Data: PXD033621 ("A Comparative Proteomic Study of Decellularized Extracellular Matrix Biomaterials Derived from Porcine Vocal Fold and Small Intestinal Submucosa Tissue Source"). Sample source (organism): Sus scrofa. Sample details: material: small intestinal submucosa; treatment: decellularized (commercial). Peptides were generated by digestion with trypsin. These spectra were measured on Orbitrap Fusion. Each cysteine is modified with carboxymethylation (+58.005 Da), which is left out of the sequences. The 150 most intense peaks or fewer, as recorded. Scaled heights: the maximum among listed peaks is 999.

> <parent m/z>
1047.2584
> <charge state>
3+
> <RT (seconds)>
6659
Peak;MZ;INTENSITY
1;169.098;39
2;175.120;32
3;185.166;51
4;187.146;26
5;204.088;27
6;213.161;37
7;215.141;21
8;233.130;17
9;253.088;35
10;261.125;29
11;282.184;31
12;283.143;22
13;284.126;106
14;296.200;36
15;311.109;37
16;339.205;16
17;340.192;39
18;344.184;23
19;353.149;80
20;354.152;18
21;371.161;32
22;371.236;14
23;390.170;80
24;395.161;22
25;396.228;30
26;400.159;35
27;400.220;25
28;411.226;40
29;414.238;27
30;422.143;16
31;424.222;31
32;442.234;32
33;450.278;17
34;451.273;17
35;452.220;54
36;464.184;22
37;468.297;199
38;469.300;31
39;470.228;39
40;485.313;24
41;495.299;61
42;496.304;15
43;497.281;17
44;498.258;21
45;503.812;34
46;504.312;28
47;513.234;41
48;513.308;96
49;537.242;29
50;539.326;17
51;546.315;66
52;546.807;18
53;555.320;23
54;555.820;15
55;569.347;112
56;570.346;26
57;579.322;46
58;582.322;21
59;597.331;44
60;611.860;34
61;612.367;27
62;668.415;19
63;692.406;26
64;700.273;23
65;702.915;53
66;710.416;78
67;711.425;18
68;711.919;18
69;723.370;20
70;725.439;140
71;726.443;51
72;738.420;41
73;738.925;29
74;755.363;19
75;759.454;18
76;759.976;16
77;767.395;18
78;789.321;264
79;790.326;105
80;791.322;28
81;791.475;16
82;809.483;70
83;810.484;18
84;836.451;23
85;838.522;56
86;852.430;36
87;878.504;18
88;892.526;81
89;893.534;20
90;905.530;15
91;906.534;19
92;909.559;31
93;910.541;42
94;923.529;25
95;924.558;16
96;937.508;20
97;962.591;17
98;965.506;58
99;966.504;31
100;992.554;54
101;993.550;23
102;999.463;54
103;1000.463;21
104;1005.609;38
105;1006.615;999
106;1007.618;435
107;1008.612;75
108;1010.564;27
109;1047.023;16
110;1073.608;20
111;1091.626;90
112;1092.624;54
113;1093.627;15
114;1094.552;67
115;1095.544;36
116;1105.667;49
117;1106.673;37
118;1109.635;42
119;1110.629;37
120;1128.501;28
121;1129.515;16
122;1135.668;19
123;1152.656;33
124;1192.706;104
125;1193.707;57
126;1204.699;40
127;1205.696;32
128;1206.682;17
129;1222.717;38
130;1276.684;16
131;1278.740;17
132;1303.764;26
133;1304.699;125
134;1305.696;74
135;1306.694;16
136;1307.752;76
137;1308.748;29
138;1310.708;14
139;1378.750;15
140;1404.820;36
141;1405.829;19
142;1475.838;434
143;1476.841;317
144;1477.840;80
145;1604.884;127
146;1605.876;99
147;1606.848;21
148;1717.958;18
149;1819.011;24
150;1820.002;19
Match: IVGGSVPLEASVLVTIEPADSVPALGVTPPVR
Confidence: 99%
Calculated mass: 3138.7540 Da
Precursor error: -0.2 ppm
Matched intensity: 65%
Cleavages seen: 21 of 31
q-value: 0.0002
Order not shown by the fragments: I1-V2, G3-S5, P7-A10, P18-A19, S21-V22, P29-V31
Peak identities: 169.10: int. PA; 175.12: y1; 185.17: a2; 187.15: int. TI-CO; 213.16: b2; 215.14: int. TI; 282.18: int. PAL; 284.13: int. PAD; 339.21: int. PALG; 340.19: int. PLE; 344.18: int. TIE; 371.16: int. PADS; 396.23: b5-H2O; 411.23: int. PLEA; 414.24: b5; 451.27: y4-NH3; 468.30: y4; 469.30: y4 isotope; 470.23: int. PADSV; 485.31: a6; 495.30: b6-H2O; 496.30: b6-H2O isotope; 498.26: int. PLEAS; 503.81: y10^2; 504.31: y10^2 isotope; 513.31: b6; 539.33: int. PALGVT; 569.35: y5; 570.35: y5 isotope; 597.33: int. PLEASV; 668.42: y6; 725.44: y7; 726.44: y7 isotope; 738.42: y15^2; 738.93: y15^2 isotope; 838.52: y8; 892.53: y9-NH3; 893.53: y9-NH3 isotope; 905.53: b10-H2O; 909.56: y9; 923.53: b10; 992.55: b11-H2O; 993.55: b11-H2O isotope; 1006.62: y10; 1007.62: y10 isotope; 1008.61: y10 2nd isotope; 1010.56: b11; 1091.63: b12-H2O; 1092.62: b12-H2O isotope; 1093.63: b12-H2O 2nd isotope; 1109.64: b12; 1110.63: b12 isotope; 1192.71: y12; 1193.71: y12 isotope; 1204.70: b13-H2O; 1205.70: b13-H2O isotope; 1222.72: b13; 1303.76: b14-H2O; 1307.75: y13; 1308.75: y13 isotope; 1404.82: b15-H2O; 1405.83: b15-H2O isotope; 1475.84: y15; 1476.84: y15 isotope; 1477.84: y15 2nd isotope; 1604.88: y16; 1605.88: y16 isotope; 1717.96: y17; 1819.01: y18; 1820.00: y18 isotope